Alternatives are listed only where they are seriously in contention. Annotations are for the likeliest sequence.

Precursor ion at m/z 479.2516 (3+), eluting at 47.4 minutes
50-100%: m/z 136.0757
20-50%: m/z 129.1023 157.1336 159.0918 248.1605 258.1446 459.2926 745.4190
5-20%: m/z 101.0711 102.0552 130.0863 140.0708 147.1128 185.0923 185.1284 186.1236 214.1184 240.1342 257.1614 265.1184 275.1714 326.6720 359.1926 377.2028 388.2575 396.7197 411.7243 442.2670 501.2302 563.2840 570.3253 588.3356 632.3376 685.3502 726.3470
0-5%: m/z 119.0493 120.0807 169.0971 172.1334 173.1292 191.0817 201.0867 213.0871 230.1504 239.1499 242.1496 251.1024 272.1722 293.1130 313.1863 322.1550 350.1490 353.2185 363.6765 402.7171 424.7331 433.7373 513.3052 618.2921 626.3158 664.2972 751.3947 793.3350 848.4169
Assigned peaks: 101.0711 = immonium Q, 102.0552 = immonium E, 129.1023 = y1-H2O, 130.0863 = y1-NH3, 136.0757 = immonium Y, 147.1128 = y1, 157.1336 = a2, 185.1284 = b2, 201.0867 = internal EA, 230.1504 = y4(2+), 242.1496 = internal LQ, 257.1614 = y2-H2O, 258.1446 = y2-NH3, 265.1184 = internal YE-CO, 275.1714 = y2, 293.1130 = internal YE, 313.1863 = internal ALQ, 388.2575 = y3, 442.2670 = b4, 459.2926 = y4, 513.3052 = b5, 570.3253 = b6, 588.3356 = y5, 626.3158 = y11(2+), 685.3502 = b7, 751.3947 = y6, 848.4169 = b8
ID: ALKEAGDYEALQK
Probability: 0.99
Next best: none found
PTMs: none
Formula: C63H102N16O22
Calculated mass: 1434.7355 Da
Explained intensity: 55%
Bonds covered: 10 of 12
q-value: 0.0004
Neutral mass: 1434.733 Da
Order not shown by the fragments: A1-L2, K3-E4

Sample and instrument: Protein digestion was performed with trypsin. Precursors were fragmented using HCD; instrument: Q Exactive.